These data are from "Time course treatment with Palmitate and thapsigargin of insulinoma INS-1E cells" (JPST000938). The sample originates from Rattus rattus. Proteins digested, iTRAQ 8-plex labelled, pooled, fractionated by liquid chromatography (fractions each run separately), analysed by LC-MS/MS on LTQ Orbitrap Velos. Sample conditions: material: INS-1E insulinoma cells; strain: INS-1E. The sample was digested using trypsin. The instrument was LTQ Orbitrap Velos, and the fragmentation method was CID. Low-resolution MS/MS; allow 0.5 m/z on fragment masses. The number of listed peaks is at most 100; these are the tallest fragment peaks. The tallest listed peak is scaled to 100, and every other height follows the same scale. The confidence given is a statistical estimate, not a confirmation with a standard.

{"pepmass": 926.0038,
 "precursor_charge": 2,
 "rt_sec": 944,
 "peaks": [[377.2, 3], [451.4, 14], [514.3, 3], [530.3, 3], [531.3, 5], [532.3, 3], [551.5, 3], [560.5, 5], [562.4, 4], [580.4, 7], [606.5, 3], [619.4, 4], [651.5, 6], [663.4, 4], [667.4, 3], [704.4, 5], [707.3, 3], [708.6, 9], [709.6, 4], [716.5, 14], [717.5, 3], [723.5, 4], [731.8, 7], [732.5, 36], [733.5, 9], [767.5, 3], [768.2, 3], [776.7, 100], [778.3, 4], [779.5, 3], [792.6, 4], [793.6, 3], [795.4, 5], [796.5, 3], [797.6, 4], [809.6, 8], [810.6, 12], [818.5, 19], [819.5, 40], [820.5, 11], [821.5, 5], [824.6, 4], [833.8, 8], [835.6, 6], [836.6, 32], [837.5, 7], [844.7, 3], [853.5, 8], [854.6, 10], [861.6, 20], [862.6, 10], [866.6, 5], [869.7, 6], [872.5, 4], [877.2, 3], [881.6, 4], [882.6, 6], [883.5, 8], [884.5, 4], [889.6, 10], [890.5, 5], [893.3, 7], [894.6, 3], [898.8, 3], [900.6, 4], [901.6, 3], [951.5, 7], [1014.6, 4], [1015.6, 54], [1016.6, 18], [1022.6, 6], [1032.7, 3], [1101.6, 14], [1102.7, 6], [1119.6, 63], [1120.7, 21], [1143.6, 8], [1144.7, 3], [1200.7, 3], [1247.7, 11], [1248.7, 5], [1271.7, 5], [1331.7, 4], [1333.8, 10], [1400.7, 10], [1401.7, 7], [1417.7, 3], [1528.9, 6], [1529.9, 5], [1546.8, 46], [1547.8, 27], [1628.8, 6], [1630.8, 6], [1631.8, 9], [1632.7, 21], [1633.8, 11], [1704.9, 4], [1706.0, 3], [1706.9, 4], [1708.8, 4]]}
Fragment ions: y9^2 776.7 | y8 1119.6 | b7 1015.6 | y5-NH3 819.5 | b4 732.5 | y5 836.6 | y8 M+1 1120.7 | y5-H2O 818.5 | b7 M+1 1016.6 | y1 451.4 | y8-H2O 1101.6 | y5-NH3 M+1 820.5 | b11 1400.7 | y4 708.6 | b4 M+1 733.5 | b8 1143.6 | b6-NH3 883.5 | y2 580.4 | y5 M+1 837.5 | y6 951.5 | b11 M+1 1401.7 | y7 1022.6 | y3 651.5 | b6-H2O 882.6 | y8-H2O M+1 1102.7 | a4 704.4 | b10 1271.7 | a6 872.5 | b6 900.6 | b6-NH3 M+1 884.5 | y2-H2O 562.4 | y4 M+1 709.6 | b8 M+1 1144.7 | b9 1200.7
Best hit: (+42.01)-AADK(+304.21)PADQGAEK(+304.21) (99%)
Calculated mass: 1849.9995 Da
Precursor error: -3.5 ppm
Explained intensity: 56%
Bonds covered: 9 of 11
From protein: CCR4-NOT transcription complex subunit 10 (Cnot10, Q5XIA4)
Order not shown by the fragments: A1-D3